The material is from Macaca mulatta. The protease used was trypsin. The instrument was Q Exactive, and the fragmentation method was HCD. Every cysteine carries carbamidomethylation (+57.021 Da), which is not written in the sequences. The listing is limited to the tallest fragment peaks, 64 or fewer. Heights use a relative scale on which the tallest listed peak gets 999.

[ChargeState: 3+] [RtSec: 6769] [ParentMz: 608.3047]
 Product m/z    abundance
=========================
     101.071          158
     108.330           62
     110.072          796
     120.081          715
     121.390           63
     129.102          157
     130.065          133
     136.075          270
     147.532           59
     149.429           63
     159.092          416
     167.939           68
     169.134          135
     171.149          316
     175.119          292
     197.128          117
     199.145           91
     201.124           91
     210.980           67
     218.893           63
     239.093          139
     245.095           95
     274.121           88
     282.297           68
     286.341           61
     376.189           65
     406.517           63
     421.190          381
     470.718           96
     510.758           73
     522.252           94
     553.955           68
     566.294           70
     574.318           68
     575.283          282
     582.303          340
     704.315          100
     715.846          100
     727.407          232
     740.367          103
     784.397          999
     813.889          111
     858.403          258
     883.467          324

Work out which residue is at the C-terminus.
Arginine, written R.

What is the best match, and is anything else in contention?
VPM(ox)MSLQHVTTPYFR (highly likely) / VPMM(ox)SLQHVTTPYFR (less likely)

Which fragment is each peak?
784.397  y6+
110.072  imm(H)
120.081  imm(F)
582.303  y4+
883.467  y7+
175.119  y1+
575.283  y14+++
136.075  imm(Y)
101.071  imm(Q)
169.134  a2+
197.128  b2+
813.889  y13++
740.367  y12++
470.718  b8++
245.095  int PM(ox)
201.124  int SL
510.758  y8++